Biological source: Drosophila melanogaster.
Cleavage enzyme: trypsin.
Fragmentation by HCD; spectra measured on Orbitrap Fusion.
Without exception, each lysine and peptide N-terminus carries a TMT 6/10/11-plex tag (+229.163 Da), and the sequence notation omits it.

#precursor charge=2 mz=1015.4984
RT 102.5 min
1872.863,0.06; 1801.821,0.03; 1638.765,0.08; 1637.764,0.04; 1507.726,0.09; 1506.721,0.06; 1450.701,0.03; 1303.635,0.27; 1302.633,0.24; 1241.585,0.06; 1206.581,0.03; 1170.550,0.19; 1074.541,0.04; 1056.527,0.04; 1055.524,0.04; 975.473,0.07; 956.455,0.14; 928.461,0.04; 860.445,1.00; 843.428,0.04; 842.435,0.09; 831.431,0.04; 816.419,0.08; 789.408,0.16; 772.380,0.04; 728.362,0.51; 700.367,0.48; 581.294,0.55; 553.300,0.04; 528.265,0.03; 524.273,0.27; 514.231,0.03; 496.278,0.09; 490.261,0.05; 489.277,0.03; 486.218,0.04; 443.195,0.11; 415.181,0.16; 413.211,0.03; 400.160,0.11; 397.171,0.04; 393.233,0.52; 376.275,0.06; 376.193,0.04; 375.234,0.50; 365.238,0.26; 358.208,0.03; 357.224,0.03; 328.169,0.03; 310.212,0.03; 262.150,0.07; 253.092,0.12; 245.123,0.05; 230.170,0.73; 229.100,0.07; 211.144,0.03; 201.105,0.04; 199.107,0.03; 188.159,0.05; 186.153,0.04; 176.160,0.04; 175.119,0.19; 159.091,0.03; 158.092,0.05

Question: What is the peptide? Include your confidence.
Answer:
#1 YMGFPMVDAPTTDISR 0.99

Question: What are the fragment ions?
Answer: y1-NH3 (158.09) | y1 (175.12) | int PT (199.11) | int PM-CO (201.11) | int PM (229.10) | cleaved tag (230.17) | y2-NH3 (245.12) | y2 (262.15) | int PMV (328.17) | y3-H2O (357.22) | y3-NH3 (358.21) | a1 (365.24) | y3 (375.23) | b1 (393.23) | int PTTD (415.18) | int PMVD (443.20) | y4 (490.26) | a2 (496.28) | int PMVDA (514.23) | b2 (524.27) | int PTTDI (528.27) | a3 (553.30) | b3 (581.29) | a4 (700.37) | b4 (728.36) | y7-NH3 (772.38) | y7 (789.41) | y8-H2O (842.44) | y8 (860.45) | a6 (928.46) | b6 (956.46) | y9 (975.47) | b7 (1055.52) | y10-H2O (1056.53) | y10 (1074.54) | b8 (1170.55) | b9 (1241.59) | y12 (1302.63) | y12 isotope (1303.64) | y14 (1506.72) | y14 isotope (1507.73) | y15 (1637.76)

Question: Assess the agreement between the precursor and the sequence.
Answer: The error is -1.4 ppm, given a calculated m/z of 1015.4999.

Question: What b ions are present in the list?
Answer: b1, b2, b3, b4, b6, b7, b8 and b9.